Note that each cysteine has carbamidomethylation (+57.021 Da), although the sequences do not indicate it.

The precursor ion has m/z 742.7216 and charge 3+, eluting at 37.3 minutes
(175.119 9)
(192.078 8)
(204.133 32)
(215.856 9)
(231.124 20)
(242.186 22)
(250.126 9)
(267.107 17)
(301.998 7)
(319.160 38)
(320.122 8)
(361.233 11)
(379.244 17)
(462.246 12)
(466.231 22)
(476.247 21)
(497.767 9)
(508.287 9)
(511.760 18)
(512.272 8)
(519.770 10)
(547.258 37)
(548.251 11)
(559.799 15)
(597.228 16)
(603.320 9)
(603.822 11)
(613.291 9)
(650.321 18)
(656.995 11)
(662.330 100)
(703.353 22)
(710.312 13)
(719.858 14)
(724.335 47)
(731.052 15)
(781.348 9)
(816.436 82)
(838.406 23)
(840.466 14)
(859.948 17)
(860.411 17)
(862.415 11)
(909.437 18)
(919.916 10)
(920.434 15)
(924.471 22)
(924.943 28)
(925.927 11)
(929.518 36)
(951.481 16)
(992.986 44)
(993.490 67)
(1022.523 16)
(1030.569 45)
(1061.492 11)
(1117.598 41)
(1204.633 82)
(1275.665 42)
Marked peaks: 547.258 -> y5, 703.353 -> y6 +R, 816.436 -> y7 +I, 929.518 -> y8 +I, 1030.569 -> y9 +T, 1117.598 -> y10 +S, 1204.633 -> y11 +S, 1275.665 -> y12 +A, 859.948 -> y16^2+, 924.471 -> y17^2+ +E, 992.986 -> y18^2+ +H, 662.330 -> y18^3+, 242.186 -> b2 +LK, 379.244 -> b3 +H, 508.287 -> b4 +E, 838.406 -> b7 +DTN, 951.481 -> b8 +L, 476.247 -> b8^2+, 1022.523 -> b9 +A, 511.760 -> b9^2+, 840.466 -> b15^2+, 361.233 -> b3-H2O, 267.107 -> int(HE), 993.490 -> y18^2+ 13C
Putative peptide: LKHEDTNLASSTIIRPGMDK
Probability correct: 99%
PTMs: none; Elemental formula: C94H160N28O32S; Calculated mass: 2225.1474 Da; Precursor error: -2.0 ppm; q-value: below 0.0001; Protein's organism: Homo sapiens; Measured neutral mass: 2225.143 Da; Residues whose order the peaks leave open: L1-K2, D5-N7, P16-K20

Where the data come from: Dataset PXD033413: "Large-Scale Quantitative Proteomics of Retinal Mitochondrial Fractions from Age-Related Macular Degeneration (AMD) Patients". The sample was obtained from Homo sapiens. Sample details: material: retinal pigment epithelium, organelle-enriched fraction; clinical group: early AMD (Minnesota Grading System stage 2). Proteins were proteolysed with trypsin. MS instrument: Orbitrap Fusion Lumos.